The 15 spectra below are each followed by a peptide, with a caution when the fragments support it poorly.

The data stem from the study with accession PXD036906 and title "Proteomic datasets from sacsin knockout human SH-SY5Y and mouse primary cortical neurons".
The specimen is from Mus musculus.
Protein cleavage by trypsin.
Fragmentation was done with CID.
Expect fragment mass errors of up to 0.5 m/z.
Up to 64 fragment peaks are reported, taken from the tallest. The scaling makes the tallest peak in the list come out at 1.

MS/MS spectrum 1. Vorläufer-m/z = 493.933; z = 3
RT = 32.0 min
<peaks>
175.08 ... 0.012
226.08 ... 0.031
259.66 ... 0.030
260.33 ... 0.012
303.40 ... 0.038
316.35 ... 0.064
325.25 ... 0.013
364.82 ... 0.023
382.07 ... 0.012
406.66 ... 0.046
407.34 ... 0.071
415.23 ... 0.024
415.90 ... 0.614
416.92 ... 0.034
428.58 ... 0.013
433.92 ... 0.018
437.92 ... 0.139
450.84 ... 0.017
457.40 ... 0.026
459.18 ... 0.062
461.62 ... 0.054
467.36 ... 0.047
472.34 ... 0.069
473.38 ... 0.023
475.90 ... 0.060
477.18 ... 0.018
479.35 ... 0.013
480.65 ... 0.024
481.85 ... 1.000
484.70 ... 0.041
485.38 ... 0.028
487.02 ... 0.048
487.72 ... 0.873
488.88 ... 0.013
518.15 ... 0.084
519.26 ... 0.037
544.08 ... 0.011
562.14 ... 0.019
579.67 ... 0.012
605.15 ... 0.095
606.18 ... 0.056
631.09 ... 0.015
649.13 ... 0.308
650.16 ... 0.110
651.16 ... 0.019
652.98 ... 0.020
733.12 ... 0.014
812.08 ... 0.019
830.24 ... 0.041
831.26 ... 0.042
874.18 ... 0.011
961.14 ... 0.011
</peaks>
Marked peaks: y4 (518.15), y4^2 (259.66), y5 (605.15), y7 (830.24), y7^2 (415.90), y8^2 (459.18), b5 (649.13), b7^2 (437.92), y7-18^2 (406.66), precursor-18^3 (487.72), y4 isotope (519.26), b5 isotope (650.16)
What it could be:
#1 (tmt)-SGTSSPQSPVFR at M+1 | confident, 99%
Explained intensity: 54%

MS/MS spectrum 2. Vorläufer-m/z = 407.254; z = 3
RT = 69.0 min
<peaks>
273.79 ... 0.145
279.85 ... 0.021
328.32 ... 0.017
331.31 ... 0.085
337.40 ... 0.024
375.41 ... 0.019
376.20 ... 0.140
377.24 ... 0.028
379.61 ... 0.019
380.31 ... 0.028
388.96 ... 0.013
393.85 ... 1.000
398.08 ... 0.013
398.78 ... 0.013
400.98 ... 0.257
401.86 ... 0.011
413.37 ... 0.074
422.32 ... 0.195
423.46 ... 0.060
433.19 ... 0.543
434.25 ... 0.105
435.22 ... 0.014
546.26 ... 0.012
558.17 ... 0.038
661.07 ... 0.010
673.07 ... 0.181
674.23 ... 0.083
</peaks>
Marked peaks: y1 (376.20), y2 (433.19), y3^2 (273.79), y4^2 (331.31), b3 (558.17), b5^2 (393.85), b6^2 (422.32), b6-18^2 (413.37), precursor-18^3 (400.98), y1 isotope (377.24), y2 isotope (434.25)
What it could be:
#1 (tmt)-NLTDLGK(tmt) at M+1 | probable, 95%
Explained intensity: 83%

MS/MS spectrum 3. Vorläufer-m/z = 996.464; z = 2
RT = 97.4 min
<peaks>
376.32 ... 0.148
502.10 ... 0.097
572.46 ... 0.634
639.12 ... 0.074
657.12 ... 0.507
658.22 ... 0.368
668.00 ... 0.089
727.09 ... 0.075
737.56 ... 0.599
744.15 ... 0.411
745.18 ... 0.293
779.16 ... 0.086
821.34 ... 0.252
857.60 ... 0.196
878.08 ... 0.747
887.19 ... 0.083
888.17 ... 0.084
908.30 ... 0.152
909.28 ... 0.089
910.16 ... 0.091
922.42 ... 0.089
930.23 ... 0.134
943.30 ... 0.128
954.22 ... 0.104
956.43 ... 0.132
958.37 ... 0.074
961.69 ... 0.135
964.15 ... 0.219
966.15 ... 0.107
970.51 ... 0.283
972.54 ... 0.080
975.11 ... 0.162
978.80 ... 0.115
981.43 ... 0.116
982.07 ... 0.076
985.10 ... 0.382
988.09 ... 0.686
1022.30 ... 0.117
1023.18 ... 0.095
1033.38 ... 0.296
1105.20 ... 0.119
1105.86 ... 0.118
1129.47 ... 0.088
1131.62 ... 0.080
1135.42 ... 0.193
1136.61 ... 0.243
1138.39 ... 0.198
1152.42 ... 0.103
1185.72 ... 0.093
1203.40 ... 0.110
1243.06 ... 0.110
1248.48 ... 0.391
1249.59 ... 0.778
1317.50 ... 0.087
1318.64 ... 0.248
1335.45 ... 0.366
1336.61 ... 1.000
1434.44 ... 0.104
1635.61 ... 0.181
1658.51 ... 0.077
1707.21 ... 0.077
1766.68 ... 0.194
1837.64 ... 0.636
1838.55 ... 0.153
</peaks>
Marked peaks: y6 (657.12), y7 (744.15), b5 (779.16), b6 (908.30), b7 (1022.30), b8 (1135.42), b9 (1248.48), b10 (1335.45), y6-18 (639.12), y7-17 (727.09), b10-18 (1317.50), b6 isotope (909.28), b7 isotope (1023.18)
What it could be:
#1 (tmt)-AEEGYENLLSPSDMAH | likely, 75%

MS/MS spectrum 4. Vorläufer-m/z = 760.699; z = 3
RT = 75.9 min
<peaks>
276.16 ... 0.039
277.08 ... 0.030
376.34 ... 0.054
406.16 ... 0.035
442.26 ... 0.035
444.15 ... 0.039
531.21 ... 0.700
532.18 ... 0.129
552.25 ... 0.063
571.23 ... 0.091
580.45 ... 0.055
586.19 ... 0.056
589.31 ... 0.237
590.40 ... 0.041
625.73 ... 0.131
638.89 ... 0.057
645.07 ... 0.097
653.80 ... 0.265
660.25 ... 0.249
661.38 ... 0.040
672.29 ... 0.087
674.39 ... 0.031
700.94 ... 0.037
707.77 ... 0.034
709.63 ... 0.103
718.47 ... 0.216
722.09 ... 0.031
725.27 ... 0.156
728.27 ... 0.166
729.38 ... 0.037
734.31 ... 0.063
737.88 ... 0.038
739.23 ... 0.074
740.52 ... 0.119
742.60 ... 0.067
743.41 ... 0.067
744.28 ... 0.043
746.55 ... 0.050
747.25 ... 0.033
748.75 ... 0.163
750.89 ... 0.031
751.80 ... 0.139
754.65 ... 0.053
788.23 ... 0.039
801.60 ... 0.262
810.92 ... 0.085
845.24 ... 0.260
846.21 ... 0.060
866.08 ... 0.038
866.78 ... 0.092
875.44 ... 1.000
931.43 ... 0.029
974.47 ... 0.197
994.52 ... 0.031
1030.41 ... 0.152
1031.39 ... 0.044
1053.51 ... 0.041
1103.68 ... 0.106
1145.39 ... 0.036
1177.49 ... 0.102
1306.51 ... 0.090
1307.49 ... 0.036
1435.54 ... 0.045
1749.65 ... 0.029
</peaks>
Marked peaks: y2 (276.16), y5 (531.21), y6 (660.25), y7 (788.23), y8 (845.24), y9 (974.47), y10^2 (552.25), y11^2 (625.73), y13^2 (740.52), b2 (442.26), b3 (571.23), b4 (672.29), b7 (1030.41), b8 (1177.49), b8^2 (589.31), b9 (1306.51), b9^2 (653.80), b10 (1435.54), b10^2 (718.47), b12^2 (810.92), b13 (1749.65), b13^2 (875.44), b17^2 (1053.51), y12-18^2 (674.39), b11-18^2 (737.88), b13-18^2 or b13-17^2 (866.78), precursor-18^3 (754.65), y5 isotope (532.18), y6 isotope (661.38), y8 isotope (846.21), b7 isotope (1031.39), b9 isotope (1307.49)
What it could be:
#1 (tmt)-VLETENN(deam)FEEGQEPSATR | likely, 65%
#2 (tmt)-VLETEN(deam)NFEEGQEPSATR | unlikely, 30%

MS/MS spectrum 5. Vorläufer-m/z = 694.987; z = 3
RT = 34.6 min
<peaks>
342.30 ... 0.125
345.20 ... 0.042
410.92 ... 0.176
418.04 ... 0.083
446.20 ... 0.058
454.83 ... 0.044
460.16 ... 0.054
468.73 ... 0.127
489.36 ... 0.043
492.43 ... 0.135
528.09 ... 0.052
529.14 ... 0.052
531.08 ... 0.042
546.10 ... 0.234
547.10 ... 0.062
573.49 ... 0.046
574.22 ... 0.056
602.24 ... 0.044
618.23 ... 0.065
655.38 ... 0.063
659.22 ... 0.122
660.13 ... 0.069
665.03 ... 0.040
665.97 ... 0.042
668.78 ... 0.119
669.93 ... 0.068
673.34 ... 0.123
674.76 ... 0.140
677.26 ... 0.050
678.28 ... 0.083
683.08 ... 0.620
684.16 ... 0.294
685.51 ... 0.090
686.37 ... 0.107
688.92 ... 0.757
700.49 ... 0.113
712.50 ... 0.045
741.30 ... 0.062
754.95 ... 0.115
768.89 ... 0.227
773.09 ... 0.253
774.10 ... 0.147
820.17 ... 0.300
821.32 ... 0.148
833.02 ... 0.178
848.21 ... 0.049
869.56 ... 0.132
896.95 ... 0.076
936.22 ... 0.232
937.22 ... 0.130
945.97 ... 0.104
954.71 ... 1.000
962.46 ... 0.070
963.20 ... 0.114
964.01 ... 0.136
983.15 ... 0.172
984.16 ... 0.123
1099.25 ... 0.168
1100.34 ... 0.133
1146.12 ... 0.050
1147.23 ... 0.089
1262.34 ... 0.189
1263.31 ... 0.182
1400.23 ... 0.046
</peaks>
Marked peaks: y3 (418.04), y4 (546.10), y5 (683.08), y6 (820.17), y6^2 (410.92), y7 (983.15), y7^2 (492.43), y8^2 (573.49), y9^2 (655.38), y12^2 (869.56), b2 (531.08), b3 (659.22), b4 (773.09), b5 (936.22), b6 (1099.25), b7 (1262.34), b8^2 (700.49), b9^2 (768.89), b10^2 (833.02), b11^2 (896.95), b12^2 (954.71), y4-18 (528.09), y5-18 (665.03), y4 isotope (547.10), b3 isotope (660.13), y5 isotope (684.16), b4 isotope (774.10), y6 isotope (821.32), b5 isotope (937.22), y7 isotope (984.16), b6 isotope (1100.34), b7 isotope (1263.31)
What it could be:
#1 (tmt)-DWQNYYYHHQQDR at M+1 | confident, 99%
Explained intensity: 65%

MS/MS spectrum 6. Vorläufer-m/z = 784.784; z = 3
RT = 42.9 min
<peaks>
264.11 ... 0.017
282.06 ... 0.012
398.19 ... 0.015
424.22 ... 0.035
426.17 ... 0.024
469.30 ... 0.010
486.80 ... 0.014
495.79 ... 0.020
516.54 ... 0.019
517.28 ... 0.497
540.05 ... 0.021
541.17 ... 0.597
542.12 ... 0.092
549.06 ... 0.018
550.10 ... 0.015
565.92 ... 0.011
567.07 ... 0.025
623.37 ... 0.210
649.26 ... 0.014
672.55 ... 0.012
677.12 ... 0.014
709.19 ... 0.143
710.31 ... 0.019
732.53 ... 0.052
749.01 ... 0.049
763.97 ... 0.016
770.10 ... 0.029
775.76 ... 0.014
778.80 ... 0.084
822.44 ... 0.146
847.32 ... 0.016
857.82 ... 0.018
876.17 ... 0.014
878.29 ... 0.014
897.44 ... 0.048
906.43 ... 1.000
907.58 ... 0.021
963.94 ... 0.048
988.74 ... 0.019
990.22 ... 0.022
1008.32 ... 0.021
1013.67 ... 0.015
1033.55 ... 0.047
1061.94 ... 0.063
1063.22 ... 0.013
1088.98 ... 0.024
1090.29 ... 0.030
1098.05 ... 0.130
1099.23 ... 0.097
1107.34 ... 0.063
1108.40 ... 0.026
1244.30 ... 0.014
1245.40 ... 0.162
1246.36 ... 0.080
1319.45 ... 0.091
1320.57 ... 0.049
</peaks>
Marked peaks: y3^2 (424.22), y5 (1033.55), y5^2 (517.28), y7 (1245.40), y7^2 (623.37), y11^2 (822.44), y13^2 (906.43), y14^2 (963.94), b2 (426.17), b3 (541.17), b5 (709.19), b8 (1008.32), b9 (1107.34), b11 (1319.45), y13-18^2 (897.44), b8-18^2 (495.79), precursor-18^3 (778.80), b3 isotope (542.12), b5 isotope (710.31), b9 isotope (1108.40), y7 isotope (1246.36), b11 isotope (1320.57)
What it could be:
#1 (tmt)-PVDPAPTTVPDGENK(tmt)K(tmt) | confident, 99%
Explained intensity: 80%

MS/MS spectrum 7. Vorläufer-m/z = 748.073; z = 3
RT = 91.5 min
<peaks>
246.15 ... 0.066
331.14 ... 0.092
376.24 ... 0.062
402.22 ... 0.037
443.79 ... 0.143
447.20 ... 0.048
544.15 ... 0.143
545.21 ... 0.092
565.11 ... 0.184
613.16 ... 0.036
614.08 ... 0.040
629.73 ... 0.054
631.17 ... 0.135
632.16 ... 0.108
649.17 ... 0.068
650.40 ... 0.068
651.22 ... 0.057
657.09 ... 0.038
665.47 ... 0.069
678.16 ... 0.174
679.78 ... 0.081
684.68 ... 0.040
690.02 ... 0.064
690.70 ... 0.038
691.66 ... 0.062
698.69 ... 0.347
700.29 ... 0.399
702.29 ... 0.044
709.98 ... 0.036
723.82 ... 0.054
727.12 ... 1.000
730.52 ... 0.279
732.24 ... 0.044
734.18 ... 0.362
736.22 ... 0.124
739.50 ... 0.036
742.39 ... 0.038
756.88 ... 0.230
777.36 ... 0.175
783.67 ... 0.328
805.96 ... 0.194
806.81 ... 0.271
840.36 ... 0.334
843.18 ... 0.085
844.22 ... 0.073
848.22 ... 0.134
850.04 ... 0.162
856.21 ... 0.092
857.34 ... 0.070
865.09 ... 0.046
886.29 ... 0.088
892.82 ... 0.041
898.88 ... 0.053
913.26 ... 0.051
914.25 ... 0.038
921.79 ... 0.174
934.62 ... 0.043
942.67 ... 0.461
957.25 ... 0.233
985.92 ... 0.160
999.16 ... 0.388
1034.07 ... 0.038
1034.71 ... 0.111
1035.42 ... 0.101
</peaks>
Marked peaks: y2 (246.15), y5 (544.15), y6 (631.17), y7 (730.52), y17^2 (886.29), b10^2 (650.40), b11^2 (700.29), b12^2 (756.88), b18^2 (1034.07), y14-18^2 (777.36), b14-18^2 (840.36), b13^2 or y15-18^2 (805.96), y18^2 or y9 (942.67)
What it could be:
#1 (tmt)-QLAAGWGPC(cam)EVLVSNALAR at M+1 | confident, 99%
Explained intensity: 29%

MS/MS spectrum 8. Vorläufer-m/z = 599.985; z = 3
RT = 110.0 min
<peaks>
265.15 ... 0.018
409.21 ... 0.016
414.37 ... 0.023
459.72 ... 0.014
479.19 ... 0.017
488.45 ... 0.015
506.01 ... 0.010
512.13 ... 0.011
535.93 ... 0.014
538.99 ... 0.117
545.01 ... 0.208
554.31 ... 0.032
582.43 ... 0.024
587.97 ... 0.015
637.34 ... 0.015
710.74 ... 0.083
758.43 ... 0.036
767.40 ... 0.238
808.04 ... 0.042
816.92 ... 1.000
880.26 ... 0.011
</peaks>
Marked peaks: y5 (582.43), b2 (414.37), b8^2 (545.01), b11^2 (710.74), b12^2 (767.40), b13^2 (816.92), b12-18^2 (758.43), b13-18^2 (808.04)
What it could be:
#1 (tmt)-LADQC(cam)TGLQGFLVF | probable, 90%
Explained intensity: 84%
Cleavage: one end was not made by the enzyme

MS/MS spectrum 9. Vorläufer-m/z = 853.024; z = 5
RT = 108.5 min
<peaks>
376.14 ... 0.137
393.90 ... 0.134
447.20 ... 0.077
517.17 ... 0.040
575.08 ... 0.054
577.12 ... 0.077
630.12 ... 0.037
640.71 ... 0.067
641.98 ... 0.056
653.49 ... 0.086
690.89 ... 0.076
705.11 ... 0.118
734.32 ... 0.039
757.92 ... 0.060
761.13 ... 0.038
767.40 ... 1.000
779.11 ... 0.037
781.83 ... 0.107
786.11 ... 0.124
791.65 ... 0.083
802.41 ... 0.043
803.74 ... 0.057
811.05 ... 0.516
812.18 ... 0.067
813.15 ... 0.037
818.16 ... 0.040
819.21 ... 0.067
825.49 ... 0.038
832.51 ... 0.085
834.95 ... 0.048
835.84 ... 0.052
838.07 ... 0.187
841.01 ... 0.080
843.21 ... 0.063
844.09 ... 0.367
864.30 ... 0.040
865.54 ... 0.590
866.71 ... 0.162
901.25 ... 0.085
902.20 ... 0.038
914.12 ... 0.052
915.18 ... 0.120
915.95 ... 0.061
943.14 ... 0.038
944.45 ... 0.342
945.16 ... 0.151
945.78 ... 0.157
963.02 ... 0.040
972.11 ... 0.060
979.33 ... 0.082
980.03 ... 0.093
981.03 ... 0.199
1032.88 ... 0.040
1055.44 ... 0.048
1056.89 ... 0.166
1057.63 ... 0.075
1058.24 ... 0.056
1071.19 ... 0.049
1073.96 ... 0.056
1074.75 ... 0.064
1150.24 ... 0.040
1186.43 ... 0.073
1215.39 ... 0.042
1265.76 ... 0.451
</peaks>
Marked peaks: y1 (376.14), y2 (447.20), y3 (575.08), y5 (786.11), y5^2 (393.90), y6 (901.25), y10^2 (653.49), y14^2 (865.54), y15^2 (915.18), y20^2 (1265.76), b2 (734.32), b13^2 (944.45), b15^2 (1056.89), b17^2 (1215.39), y6 isotope (902.20)
What it could be:
#1 (tmt)-K(tmt)FC(cam)ASGPYGGEDC(cam)PQWMVPITISTSEDPNQAK(tmt) at M+3 | probable, 90%
Explained intensity: 32%

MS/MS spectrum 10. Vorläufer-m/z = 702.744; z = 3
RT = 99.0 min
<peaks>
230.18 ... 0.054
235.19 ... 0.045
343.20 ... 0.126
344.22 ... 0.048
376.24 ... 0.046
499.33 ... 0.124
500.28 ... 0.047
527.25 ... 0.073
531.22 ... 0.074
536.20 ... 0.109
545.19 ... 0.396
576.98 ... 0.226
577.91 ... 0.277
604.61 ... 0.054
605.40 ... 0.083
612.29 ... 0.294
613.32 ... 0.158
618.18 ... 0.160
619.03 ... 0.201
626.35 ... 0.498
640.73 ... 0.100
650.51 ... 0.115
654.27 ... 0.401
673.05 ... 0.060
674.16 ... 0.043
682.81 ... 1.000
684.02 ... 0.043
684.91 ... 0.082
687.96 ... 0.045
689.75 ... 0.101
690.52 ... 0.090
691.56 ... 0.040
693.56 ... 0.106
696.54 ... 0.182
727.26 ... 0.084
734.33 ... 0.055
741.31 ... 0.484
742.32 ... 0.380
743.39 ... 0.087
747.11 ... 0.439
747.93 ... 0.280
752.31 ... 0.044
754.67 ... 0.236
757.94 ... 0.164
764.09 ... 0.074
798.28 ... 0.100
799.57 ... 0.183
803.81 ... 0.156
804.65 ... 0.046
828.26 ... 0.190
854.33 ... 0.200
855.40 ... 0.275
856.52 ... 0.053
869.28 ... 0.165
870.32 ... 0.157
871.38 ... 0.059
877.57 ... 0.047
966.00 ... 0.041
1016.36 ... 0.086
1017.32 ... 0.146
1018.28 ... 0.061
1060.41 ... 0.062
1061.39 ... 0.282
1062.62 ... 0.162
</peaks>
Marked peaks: y5 (612.29), y6 (727.26), y7 (798.28), y8 (869.28), y9 (1016.36), y12^2 (682.81), b1 (343.20), b4 (626.35), b5 (741.31), b6 (854.33), b8^2 (545.19), b9^2 (618.18), b10^2 (654.27), b11^2 (689.75), b12^2 (747.11), b13^2 (803.81), y5 isotope (613.32)
What it could be:
#1 (tmt)-LIGLDIPHFAADLPLNR at M+2 | confident, 98%
Explained intensity: 47%

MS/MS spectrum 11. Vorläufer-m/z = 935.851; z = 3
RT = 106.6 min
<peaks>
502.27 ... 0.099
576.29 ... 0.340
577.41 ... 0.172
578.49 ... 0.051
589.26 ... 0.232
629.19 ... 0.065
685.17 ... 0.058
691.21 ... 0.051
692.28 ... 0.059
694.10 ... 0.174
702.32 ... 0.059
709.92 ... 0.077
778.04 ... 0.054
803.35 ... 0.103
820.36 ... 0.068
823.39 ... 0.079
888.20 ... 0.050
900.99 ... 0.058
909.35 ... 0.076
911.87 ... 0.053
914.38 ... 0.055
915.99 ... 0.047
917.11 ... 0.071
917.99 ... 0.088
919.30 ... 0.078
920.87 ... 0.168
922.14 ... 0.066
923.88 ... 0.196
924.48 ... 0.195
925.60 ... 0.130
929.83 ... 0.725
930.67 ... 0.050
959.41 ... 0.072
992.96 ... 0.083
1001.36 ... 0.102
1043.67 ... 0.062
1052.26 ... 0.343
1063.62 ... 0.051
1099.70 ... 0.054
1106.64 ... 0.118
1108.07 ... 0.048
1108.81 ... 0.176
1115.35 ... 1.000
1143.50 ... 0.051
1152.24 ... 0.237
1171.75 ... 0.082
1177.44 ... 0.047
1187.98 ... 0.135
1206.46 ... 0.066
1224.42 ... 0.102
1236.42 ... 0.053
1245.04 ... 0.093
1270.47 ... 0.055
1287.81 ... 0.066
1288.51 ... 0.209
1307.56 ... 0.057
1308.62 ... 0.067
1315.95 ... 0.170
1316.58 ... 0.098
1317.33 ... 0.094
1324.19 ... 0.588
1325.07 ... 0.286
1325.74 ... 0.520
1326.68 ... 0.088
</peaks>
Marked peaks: y3 (576.29), y5 (820.36), y10^2 (709.92), y12^2 (823.39), y15^2 (1001.36), y16^2 (1052.26), y17^2 (1108.81), y18^2 (1152.24), y19^2 (1187.98), y20^2 (1245.04), b3 (502.27), b4 (589.26), b5 (702.32), b6 (803.35), b11^2 (694.10), b18^2 (1115.35), b19^2 (1171.75), precursor-18^3 (929.83), y3 isotope (577.41)
What it could be:
#1 (tmt)-SNASLTNNQNLIQ(deam)SLREDLSK(tmt) at M+1 | unlikely, 30%
#2 (tmt)-SNASLTNNQNLIQSLREDLSK(tmt) at M+2 | unlikely, 25%
#3 (tmt)-SNASLTNNQN(deam)LIQSLREDLSK(tmt) at M+1 | unlikely, 10%
#4 (tmt)-SNASLTN(deam)NQNLIQSLREDLSK(tmt) at M+1 | unlikely, 10%

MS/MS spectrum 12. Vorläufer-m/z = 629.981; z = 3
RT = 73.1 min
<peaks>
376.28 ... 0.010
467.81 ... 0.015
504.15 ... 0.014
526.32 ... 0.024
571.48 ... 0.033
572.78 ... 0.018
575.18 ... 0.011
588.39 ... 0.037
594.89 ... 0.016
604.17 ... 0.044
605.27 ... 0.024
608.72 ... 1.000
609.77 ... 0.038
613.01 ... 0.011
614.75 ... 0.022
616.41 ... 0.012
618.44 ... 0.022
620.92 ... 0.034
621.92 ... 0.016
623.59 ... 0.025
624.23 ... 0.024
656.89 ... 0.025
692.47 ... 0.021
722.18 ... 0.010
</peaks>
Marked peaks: y11^2 (620.92), b8^2 (526.32), b11^2 (692.47)
What it could be:
#1 (tmt)-EC(cam)GAGTFVNFASLER at M+1 | probable, 90%
Explained intensity: 5%

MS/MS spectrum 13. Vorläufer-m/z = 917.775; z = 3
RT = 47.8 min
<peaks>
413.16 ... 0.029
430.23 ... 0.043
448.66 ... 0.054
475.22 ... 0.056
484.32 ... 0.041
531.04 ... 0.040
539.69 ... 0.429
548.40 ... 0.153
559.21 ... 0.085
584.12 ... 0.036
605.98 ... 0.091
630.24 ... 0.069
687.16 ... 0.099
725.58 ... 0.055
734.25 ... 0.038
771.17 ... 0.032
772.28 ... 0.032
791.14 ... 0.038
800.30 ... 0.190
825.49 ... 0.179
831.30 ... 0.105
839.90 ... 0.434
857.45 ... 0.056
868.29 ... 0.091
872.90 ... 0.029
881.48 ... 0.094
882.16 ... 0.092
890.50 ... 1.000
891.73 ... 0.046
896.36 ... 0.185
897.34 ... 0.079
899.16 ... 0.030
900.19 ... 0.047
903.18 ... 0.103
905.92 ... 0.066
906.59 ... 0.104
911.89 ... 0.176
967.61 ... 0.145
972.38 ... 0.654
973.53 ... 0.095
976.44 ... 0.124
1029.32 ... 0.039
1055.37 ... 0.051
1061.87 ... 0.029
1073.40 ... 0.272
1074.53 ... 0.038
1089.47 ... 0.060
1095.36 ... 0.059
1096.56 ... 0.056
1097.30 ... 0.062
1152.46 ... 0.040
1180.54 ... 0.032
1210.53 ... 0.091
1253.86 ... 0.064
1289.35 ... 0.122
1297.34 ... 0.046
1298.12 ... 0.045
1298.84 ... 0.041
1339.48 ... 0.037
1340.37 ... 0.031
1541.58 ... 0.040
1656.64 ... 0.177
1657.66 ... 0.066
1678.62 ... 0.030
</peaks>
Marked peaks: y4 (475.22), y7 (825.49), y8 (896.36), y8^2 (448.66), y10 (1095.36), y10^2 (548.40), y11 (1210.53), y11^2 (605.98), y12 (1339.48), y13^2 (734.25), y15 (1678.62), y15^2 (839.90), y16^2 (890.50), y18^2 (976.44), y20^2 (1061.87), b2 (430.23), b3 (559.21), b4 (630.24), b5 (687.16), b6 (800.30), b7 (857.45), b8 (972.38), b9 (1073.40), b13 (1541.58), b13^2 (771.17), b14 (1656.64), b19^2 (1089.47), b23^2 (1289.35), y16-18^2 (881.48), b9-18 (1055.37), b21-18^2 (1180.54), y15-17^2 or y15-18^2 (831.30), y18-18^2 or y9 (967.61), precursor-18^3 (911.89), y8 isotope (897.34), b8 isotope (973.53), b9 isotope (1074.53), y12 isotope (1340.37), b14 isotope (1657.66)
What it could be:
#1 (tmt)-AEEAGIGDTPNQEDQAAGH(cam)VTQAR | likely, 75%

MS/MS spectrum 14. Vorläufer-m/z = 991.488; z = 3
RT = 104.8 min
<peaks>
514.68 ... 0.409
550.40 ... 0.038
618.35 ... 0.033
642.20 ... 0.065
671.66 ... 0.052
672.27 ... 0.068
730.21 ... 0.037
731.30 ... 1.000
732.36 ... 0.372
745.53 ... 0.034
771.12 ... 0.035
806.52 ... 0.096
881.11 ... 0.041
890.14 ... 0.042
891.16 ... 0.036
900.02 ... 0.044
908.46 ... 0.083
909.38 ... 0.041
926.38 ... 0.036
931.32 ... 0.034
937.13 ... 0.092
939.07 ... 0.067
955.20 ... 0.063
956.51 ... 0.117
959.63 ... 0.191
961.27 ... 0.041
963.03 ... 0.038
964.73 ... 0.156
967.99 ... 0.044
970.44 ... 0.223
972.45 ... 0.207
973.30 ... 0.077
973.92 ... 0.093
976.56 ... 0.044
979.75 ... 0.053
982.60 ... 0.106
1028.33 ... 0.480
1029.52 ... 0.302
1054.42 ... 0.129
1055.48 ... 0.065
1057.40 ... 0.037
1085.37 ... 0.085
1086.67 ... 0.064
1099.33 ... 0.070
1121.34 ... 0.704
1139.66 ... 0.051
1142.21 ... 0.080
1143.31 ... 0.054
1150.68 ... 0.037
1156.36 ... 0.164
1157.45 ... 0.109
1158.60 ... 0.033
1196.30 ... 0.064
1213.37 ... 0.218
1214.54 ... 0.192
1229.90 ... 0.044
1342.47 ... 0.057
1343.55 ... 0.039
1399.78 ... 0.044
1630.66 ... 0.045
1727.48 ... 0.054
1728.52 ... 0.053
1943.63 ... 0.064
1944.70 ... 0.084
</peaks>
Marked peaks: y5 (642.20), y6 (771.12), y7 (931.32), y8 (1028.33), y8^2 (514.68), y9 (1099.33), y10 (1156.36), y11 (1342.47), y11^2 (671.66), y16^2 (959.63), y19^2 (1121.34), b3 (618.35), b4 (731.30), b7 (1054.42), b14^2 (937.13), b15^2 (972.45), b12-18^2 (806.52), b13^2 or b6-17 (908.46), b4 isotope (732.36), y8 isotope (1029.52), b7 isotope (1055.48), y10 isotope (1157.45), y11 isotope (1343.55)
What it could be:
#1 (tmt)-FQLLPPEPDDTFWGAPC(cam)EQPLER at M+1 | confident, 99%
Explained intensity: 63%

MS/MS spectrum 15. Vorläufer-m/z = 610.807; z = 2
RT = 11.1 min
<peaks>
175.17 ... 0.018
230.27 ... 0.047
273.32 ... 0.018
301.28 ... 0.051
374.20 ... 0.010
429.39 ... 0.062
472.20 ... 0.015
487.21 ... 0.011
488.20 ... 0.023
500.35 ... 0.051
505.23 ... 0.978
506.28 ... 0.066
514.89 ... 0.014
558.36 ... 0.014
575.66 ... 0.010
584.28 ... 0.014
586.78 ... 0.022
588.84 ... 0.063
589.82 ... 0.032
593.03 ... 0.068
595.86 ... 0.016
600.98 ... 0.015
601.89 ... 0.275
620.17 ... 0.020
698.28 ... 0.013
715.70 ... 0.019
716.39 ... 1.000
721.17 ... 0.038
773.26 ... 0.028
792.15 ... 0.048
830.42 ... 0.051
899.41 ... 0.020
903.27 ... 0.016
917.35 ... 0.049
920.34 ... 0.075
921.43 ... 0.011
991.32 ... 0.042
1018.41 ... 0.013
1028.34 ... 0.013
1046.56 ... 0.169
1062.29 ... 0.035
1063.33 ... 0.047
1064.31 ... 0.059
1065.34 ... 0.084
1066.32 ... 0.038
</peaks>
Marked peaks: y5 (505.23), y6 (620.17), y7 (721.17), y8 (792.15), y9 (920.34), b1 (301.28), b2 (429.39), b3 (500.35), b5 (716.39), b6 (773.26), b7 (830.42), b8 (917.35), b9 (1046.56), y5-17 (488.20), precursor-18^2 (601.89), y5 isotope (506.28), y9 isotope (921.43)
What it could be:
#1 (tmt)-AQATN(deam)GGSER | confident, 99%
Explained intensity: 79%